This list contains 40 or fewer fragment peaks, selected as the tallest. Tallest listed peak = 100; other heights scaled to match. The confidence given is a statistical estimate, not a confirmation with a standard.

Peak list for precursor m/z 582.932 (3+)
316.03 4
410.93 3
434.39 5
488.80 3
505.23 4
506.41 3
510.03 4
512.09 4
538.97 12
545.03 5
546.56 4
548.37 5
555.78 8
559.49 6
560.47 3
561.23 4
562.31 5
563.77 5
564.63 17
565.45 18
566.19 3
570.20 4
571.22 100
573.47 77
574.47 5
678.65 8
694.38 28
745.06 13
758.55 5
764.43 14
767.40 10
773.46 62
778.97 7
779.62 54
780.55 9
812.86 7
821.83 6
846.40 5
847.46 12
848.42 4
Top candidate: NSGTGC[Carbamidomethyl]GHVGPINC[Propionamide]FR
Conf.: very weak
Precursor neutral mass: 1745.774 Da
Fragment annotation: 488.80: y8++, 694.38: y12++, 745.06: y13++, 764.43: y14-H2O++, 773.46: y14++

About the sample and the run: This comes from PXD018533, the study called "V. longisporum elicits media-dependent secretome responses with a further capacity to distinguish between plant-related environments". Derived from Verticillium longisporum. Conditions of this sample: strain: Vl43; material: culture supernatant (exoproteome); medium: simulated xylem medium; time: 4 days in test medium after 4 days pre-culture. Proteins were cut into peptides with trypsin. The instrument was LTQ Orbitrap Velos, and the fragmentation method was CID. Fragments were measured at unit resolution, so match them within 0.5 m/z.